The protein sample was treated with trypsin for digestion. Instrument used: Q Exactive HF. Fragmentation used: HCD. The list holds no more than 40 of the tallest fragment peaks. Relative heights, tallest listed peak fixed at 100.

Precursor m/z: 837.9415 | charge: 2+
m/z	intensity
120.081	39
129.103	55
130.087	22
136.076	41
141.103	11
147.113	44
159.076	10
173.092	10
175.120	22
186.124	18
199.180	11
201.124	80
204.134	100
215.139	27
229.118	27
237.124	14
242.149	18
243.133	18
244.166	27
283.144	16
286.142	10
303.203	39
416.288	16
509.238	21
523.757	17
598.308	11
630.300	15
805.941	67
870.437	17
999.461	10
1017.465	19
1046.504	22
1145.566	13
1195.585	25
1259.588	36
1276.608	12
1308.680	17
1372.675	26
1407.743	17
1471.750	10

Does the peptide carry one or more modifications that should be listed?
Yes. Present: oxidation on M8.

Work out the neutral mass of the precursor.
Result 1673.868 Da; calc: (m/z − 1.00728) × 2.

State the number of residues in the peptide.
The peptide is 14 residues long.

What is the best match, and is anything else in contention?
  EILNREDM[+15.9949]IELVGK, very strong

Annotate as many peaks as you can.
147.113 (y1) | 204.134 (y2) | 303.203 (y3) | 416.288 (y4) | 243.133 (b2) | 870.437 (b7) | 1017.465 (b8) | 509.238 (b8++) | 1259.588 (b10) | 630.300 (b10++) | 1372.675 (b11) | 1471.750 (b12) | 129.103 (y1-H2O) | 130.087 (y1-NH3) | 186.124 (y2-H2O) | 999.461 (b8-H2O) | 1308.680 (b11-CH4SO) | 1407.743 (b12-CH4SO) | 215.139 (a2) | 805.941 (parent-CH4SO++)

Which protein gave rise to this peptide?
AFG3-like protein spg-7 (spg-7, Q9N3T5, Caenorhabditis elegans), residues 719 to 732.

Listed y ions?
y1, y2, y3 and y4.

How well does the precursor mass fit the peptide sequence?
Theoretical m/z 837.9402; mass error +1.6 ppm.